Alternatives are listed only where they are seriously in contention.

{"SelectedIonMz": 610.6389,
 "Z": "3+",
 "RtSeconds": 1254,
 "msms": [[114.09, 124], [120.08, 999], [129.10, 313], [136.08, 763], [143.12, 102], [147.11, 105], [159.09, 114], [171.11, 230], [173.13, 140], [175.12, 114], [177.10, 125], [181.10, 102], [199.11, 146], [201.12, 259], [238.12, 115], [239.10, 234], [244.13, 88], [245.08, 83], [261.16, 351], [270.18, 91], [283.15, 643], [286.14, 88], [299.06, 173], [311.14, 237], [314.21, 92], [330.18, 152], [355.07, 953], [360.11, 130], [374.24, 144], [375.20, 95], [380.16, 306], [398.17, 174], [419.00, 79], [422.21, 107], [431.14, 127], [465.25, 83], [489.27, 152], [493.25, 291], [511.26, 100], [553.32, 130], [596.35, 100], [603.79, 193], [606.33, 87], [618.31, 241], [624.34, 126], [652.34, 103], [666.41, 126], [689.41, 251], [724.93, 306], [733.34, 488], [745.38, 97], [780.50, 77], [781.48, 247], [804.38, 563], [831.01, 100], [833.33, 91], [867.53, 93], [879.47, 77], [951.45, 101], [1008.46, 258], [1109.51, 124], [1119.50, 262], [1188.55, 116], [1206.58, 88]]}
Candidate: YFSLIPTGFADEDINK
Match confidence: near certain, 99%
Error: +3.6 ppm
Share of listed intensity explained: 65%
Cleavages seen: 14 of 15
From protein: Ethanolamine kinase 1 (ETNK1, Q9HBU6)
Residues the ladder does not order: Y1-F2
Peak identities:
| m/z | ion |
|---|---|
| 147.11 | y1+ |
| 261.16 | y2+ |
| 374.24 | y3+ |
| 489.27 | y4+ |
| 618.31 | y5+ |
| 733.34 | y6+ |
| 804.38 | y7+ |
| 951.45 | y8+ |
| 1008.46 | y9+ |
| 1109.51 | y10+ |
| 1206.58 | y11+ |
| 603.79 | y11++ |
| 311.14 | b2+ |
| 398.17 | b3+ |
| 511.26 | b4+ |
| 624.34 | b5+ |
| 879.47 | b8+ |
| 129.10 | y1-H2O+ |
| 244.13 | y2-NH3+ |
| 1188.55 | y11-H2O+ |
| 380.16 | b3-H2O+ |
| 493.25 | b4-H2O+ |
| 606.33 | b5-H2O+ |
| 283.15 | a2+ |
| 596.35 | a5+ |
| 171.11 | internal PT-CO |
| 173.13 | internal SL-CO |
| 181.10 | internal PT-H2O |
| 199.11 | internal PT |
| 201.12 | internal SL |
| 245.08 | internal DE |
| 314.21 | internal SLI |
| 360.11 | internal DED |
| 431.14 | internal ADED |
| 120.08 | F immonium |
| 136.08 | Y immonium |

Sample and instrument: The sample is from Homo sapiens. Digestion protease: trypsin. The spectra were recorded with HCD fragmentation.